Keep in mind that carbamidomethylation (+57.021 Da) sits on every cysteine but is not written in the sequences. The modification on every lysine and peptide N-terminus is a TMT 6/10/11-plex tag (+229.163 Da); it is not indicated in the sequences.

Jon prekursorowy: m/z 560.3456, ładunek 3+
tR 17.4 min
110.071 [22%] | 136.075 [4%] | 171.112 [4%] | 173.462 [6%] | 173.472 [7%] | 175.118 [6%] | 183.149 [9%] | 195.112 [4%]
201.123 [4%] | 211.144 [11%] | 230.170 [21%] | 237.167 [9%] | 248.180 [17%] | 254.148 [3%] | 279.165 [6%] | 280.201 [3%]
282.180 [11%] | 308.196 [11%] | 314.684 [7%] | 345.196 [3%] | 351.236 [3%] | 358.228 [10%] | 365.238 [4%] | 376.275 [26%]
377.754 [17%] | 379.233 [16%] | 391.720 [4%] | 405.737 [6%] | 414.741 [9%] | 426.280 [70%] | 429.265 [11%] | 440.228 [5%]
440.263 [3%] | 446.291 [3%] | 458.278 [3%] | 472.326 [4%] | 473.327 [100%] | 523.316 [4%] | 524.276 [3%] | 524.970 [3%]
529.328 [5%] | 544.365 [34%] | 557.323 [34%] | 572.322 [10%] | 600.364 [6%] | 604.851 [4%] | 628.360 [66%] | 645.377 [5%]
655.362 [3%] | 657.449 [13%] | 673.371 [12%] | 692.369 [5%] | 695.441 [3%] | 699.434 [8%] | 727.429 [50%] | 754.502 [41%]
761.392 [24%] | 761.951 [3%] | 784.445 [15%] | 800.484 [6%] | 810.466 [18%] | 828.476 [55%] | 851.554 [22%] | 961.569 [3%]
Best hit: QAQAVTPPLAPK
Estimated confidence: confident
Not ruled out: none close
Modified residues: only the fixed ones
Chemical formula: C71[13C]8H133N17[15N]2O20
Calculated mass: 1678.0183 Da
Error: -2.0 ppm
Intensity explained: 75%
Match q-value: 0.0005
Source protein: Uncharacterized protein (CTHT_0070530, G0SHM2)
Taxon: Chaetomium thermophilum
Precursor neutral mass: 1678.015 Da
What each peak is: y2 (473.327), y6++ (426.280), b4 (628.360), b6 (828.476), b5 (727.429), y5 (754.502), y3 (544.365), b3 (557.323), y1 (376.275), y6 (851.554), whole tag (230.170), b6-H2O (810.466), y5++ (377.754), PPLA internal (379.233), y4 (657.449), PL internal (211.144), b2 (429.265), PLA internal (282.180), PPL internal (308.196), b1 (358.228), y2++ (237.167), PL-CO internal (183.149), a5 (699.434), a4 (600.364), a6 (800.484), a3 (529.328), AV internal (171.112), VT internal (201.123), PP internal (195.112)

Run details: Sample from Thermochaetoides thermophila. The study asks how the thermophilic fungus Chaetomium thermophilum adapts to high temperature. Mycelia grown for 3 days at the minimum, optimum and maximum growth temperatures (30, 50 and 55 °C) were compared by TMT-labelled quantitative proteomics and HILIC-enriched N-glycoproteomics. Enzyme used for proteolysis: trypsin. The mass spectrometer used was Q Exactive Plus, with HCD as the fragmentation method.